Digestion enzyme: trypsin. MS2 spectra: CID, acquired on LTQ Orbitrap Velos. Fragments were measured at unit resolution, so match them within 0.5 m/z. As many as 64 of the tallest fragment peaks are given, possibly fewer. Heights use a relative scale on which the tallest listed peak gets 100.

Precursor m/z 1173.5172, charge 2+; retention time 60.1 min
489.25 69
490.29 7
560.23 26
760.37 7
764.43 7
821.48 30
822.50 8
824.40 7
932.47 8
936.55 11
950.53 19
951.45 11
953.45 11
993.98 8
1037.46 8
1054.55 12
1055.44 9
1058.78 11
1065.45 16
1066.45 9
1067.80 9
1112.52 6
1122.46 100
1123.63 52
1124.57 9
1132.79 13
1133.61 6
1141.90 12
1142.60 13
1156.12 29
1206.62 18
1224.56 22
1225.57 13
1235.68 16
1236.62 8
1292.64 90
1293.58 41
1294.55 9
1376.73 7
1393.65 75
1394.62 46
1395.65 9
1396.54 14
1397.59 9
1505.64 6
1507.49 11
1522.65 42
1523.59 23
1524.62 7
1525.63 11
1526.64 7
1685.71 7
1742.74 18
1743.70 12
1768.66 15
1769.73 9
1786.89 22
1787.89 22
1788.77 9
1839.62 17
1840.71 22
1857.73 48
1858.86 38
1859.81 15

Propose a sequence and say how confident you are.
VLEDM[+15.9949]GYETGLGDEGGFAPNMK 99%

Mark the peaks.
1122.46 y11, 1292.64 y13, 1393.65 y14, 489.25 y4, 1123.63 y11+i, 1857.73 b18, 1394.62 y14+i, 1522.65 y15, 1293.58 y13+i, 1858.86 b18+i, 821.48 y8, 560.23 y5, 1523.59 y15+i, 1224.56 b11, 1787.89 b17+i, 1786.89 b17, 950.53 y9, 1742.74 y17, 1206.62 b11-18, 1065.45 y10, 1235.68 y12, 1768.66 b17-18, 1396.54 b13, 1225.57 b11+i, 1743.70 y17+i, 1054.55 b9, 951.45 y9+i, 1525.63 b14, 953.45 b8, 936.55 y18-18(2+), 1769.73 b17-18+i, 1066.45 y10+i, 1055.44 b9+i, 1397.59 b13+i, 932.47 y9-18, 822.50 y8+i, 1236.62 y12+i, 1037.46 b9-17, 993.98 y19-18(2+), 824.40 b7, 490.29 y4+i, 1526.64 b14+i, 1685.71 y16, 1376.73 y14-17, 764.43 y7, 1505.64 y15-17

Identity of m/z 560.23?
The peak at m/z 560.23 is the ion y5, which here means the last 5 residues (APNMK), charge 1+.

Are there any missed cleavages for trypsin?
Count: 0.

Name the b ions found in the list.
b7, b8, b9, b11, b13, b14, b17 and b18.